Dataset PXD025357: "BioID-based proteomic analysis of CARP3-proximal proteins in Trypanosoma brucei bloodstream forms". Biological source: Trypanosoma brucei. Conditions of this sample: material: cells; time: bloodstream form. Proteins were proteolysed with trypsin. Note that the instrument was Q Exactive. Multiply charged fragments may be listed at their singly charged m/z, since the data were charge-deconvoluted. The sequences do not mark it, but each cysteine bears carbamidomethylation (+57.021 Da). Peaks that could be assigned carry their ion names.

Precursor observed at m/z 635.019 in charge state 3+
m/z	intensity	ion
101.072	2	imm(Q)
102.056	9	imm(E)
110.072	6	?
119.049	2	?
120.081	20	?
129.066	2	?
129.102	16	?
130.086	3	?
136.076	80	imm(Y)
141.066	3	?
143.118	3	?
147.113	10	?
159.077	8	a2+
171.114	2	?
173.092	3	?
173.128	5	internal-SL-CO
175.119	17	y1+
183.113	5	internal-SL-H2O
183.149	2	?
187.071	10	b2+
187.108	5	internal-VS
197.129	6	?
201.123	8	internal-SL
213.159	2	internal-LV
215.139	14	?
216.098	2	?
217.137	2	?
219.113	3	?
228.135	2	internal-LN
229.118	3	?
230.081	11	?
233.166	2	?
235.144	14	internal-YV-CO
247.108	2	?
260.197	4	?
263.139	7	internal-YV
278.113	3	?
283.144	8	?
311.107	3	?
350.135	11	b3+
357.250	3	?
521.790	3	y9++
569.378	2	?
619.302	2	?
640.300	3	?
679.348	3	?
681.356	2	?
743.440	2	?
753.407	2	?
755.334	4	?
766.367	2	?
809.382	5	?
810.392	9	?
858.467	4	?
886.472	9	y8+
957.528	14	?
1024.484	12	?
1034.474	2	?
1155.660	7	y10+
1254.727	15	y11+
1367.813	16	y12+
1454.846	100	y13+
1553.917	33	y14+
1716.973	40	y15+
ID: GEYVSLVLRPTSLNAQR
Probability correct: 0.99
Runners-up: -
Mods: none
Chemical formula: C83H139N25O26
Taxon: Trypanosoma brucei